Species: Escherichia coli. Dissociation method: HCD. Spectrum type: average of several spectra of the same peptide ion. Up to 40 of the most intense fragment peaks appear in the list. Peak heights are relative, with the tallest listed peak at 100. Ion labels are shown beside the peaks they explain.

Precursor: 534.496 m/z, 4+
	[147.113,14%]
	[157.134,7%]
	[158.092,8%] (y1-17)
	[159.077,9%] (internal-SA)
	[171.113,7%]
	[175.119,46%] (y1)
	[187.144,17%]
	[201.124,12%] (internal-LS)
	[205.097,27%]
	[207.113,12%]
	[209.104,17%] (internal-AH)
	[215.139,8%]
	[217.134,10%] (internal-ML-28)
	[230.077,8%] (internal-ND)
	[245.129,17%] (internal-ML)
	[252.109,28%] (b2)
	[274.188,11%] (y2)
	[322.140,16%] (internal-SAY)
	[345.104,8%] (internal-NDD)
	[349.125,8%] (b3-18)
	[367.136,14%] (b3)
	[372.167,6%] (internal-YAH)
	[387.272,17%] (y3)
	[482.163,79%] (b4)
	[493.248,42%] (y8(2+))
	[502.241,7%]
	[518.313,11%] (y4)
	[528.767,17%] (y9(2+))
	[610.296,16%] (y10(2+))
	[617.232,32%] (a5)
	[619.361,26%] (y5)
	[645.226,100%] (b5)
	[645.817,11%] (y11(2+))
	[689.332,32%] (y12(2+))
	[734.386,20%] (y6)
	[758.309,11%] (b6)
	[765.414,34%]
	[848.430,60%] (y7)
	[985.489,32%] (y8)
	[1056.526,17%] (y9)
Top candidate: HNDDYLSAYAHNDTMLVR
Conf.: 0.99
Share of listed intensity explained: 85%; Bonds covered: 16 of 17; Protein: Murein hydrolase activator NlpD (nlpD, P0ADA3); Residues: 318-335